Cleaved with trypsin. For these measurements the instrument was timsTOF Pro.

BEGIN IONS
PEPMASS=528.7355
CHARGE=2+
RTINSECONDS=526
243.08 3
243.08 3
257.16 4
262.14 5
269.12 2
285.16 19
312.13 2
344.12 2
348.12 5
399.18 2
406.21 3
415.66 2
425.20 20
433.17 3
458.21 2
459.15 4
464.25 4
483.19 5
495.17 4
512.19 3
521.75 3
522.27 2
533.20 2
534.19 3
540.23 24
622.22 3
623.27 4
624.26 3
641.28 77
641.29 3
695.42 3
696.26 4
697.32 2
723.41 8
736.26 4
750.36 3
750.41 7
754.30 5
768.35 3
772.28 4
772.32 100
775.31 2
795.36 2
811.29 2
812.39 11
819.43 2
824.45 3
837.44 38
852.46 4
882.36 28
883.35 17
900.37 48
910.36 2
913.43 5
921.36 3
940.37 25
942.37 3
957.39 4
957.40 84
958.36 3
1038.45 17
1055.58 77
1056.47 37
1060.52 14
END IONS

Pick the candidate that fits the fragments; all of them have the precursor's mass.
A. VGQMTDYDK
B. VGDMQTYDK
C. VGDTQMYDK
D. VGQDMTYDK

A, VGQMTDYDK.

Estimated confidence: 99%
Peaks accounted for: y6 772.32, y8 957.40, y5 641.28, y7 900.37, prec 1056.47, y7-H2O 882.36, y8-NH3 940.37, y4 540.23, y3 425.20, b3 285.16, y7-NH3 883.35, y2 262.14, y6-H2O 754.30, int(MTD) 348.12, a3 257.16, y5-H2O 623.27, int(TDYD) 495.17, y5-H2O 2+ 312.13, b8 910.36